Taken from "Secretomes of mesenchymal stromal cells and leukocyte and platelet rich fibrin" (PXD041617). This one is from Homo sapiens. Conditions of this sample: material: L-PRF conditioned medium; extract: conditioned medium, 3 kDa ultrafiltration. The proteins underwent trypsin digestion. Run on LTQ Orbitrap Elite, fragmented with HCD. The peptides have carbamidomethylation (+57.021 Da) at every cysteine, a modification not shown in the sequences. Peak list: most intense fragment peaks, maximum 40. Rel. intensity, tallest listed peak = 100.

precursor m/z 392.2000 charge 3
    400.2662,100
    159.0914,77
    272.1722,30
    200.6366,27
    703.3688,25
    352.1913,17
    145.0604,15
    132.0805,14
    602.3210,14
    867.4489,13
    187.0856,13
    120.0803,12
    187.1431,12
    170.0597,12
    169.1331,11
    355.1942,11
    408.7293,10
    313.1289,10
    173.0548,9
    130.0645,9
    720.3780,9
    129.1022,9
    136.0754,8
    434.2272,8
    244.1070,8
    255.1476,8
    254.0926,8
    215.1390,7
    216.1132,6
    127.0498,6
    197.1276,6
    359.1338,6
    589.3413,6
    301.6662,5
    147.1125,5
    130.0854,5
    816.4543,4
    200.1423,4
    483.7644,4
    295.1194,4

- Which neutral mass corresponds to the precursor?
  1173.578 Da = 3 × (m/z − 1.00728).

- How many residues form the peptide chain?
  10 residues.

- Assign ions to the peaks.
  147.1125 → y1 +K
400.2662 → y3 +PR
200.6366 → y3 2+
602.3210 → y5 +SD
301.6662 → y5 2+
703.3688 → y6 +T
352.1913 → y6 2+
816.4543 → y7 +L
408.7293 → y7 2+
173.0548 → b2 +DG
359.1338 → b3 +W
129.1022 → y1-H2O
130.0854 → y1-NH3
145.0604 → a2
187.1431 → int. LT-CO
197.1276 → int. LT-H2O
215.1390 → int. LT
216.1132 → int. GW-CO
244.1070 → int. GW
159.0914 → imm. W

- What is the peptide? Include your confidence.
  DGWLTSDPRK
Posterior probability: 99%

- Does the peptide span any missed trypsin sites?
  1, located after R9.